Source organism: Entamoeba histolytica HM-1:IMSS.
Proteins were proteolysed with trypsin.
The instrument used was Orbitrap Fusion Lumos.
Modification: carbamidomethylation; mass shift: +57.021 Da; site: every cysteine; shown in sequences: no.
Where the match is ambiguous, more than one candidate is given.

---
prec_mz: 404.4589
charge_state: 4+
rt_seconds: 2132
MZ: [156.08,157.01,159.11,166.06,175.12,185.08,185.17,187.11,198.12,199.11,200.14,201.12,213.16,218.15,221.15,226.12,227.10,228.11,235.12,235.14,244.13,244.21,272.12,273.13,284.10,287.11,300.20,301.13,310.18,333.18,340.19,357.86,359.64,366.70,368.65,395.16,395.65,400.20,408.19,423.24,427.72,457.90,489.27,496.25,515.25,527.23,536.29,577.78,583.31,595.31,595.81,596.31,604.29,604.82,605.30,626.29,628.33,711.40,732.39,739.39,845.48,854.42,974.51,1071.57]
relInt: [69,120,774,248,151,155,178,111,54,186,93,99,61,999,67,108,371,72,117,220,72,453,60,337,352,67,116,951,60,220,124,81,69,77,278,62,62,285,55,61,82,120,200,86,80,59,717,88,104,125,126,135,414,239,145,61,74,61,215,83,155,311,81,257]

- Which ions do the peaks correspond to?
  218.15 y2 +AK, 333.18 y3 +D, 489.27 y5 +GV, 604.29 y6 +D, 732.39 y7 +K, 366.70 y7(2+), 845.48 y8 +I, 423.24 y8(2+), 974.51 y9 +E, 1071.57 y10 +P, 536.29 y10(2+), 357.86 y10(3+), 604.82 y11(2+) +H, 457.90 y12(3+) +Y, 244.13 b3 +GSV, 200.14 y2-H2O, 201.12 y2-NH3, 595.81 y11-H2O(2+), 226.12 b3-H2O, 400.20 prec-NH3(4+), 272.12 int(DGV), 340.19 int(PEI), 527.23 int(YHPE), 583.31 int(PEIKD), 596.31 y11-H2O(2+)+i

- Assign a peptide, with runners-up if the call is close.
  GSVYHPEIKDGVDAK
Reliability: 99%

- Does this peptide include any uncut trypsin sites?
  Missed cleavages: 1; C-terminal to K9.

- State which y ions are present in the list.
  y2, y3, y5, y6, y7, y8, y9, y10, y11 and y12.